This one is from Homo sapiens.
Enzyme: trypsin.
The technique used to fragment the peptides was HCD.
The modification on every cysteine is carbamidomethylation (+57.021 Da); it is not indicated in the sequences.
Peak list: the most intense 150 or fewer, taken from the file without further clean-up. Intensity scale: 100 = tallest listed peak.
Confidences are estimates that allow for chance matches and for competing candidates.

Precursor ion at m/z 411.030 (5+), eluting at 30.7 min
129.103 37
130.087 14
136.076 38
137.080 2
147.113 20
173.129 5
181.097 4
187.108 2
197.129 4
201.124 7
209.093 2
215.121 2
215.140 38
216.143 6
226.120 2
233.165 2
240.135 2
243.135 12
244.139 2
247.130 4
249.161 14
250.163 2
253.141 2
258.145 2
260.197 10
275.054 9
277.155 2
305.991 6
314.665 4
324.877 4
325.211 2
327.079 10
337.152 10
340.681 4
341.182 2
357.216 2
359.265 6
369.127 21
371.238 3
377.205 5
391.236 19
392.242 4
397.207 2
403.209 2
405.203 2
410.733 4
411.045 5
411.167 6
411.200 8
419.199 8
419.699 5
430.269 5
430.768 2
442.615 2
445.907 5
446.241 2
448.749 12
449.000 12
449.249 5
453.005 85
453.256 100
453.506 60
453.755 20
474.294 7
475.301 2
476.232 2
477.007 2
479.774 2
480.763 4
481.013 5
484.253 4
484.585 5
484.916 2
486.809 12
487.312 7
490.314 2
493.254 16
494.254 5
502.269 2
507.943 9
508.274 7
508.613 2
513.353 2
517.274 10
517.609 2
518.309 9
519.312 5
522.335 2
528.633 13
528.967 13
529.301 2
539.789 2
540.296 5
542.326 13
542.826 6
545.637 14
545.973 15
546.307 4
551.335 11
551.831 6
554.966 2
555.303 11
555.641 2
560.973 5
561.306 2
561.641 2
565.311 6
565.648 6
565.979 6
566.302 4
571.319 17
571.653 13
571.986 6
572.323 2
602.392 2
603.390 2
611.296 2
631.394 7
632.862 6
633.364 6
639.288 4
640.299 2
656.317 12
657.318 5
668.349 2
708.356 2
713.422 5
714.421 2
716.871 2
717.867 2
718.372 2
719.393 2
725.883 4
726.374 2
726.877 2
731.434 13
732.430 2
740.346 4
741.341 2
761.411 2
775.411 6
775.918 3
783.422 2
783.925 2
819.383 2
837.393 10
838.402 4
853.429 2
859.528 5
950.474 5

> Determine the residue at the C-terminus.
It is lysine (K).

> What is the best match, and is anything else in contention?
IEPQRYYELKEKDVLK, confident

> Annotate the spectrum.
129.103 y1-H2O, 130.087 y1-NH3, 136.076 Imm-Y, 137.080 Imm-Y 13C, 147.113 y1, 215.140 a2, 216.143 a2 13C, 243.135 b2, 244.139 b2 13C, 260.197 y2, 324.877 y8(3+), 325.211 y8(3+) 13C, 357.216 y6-H2O(2+), 359.265 y3, 430.269 y7(2+), 430.768 y7(2+) 13C, 474.294 y4, 475.301 y4 13C, 486.809 y8(2+), 487.312 y8(2+) 13C, 528.633 y12(3+), 528.967 y12(3+) 13C, 529.301 y12(3+) 13C2, 542.326 y9-H2O(2+), 542.826 y9-H2O(2+) 13C, 551.335 y9(2+), 571.319 y13(3+), 571.653 y13(3+) 13C, 571.986 y13(3+) 13C2, 572.323 y13(3+) 13C3, 602.392 y5, 611.296 internal QRYY, 632.862 y10(2+), 633.364 y10(2+) 13C, 713.422 y6-H2O, 714.421 y6-H2O 13C, 731.434 y6, 837.393 internal PQRYYE, 838.402 internal PQRYYE 13C, 859.528 y7, 950.474 b7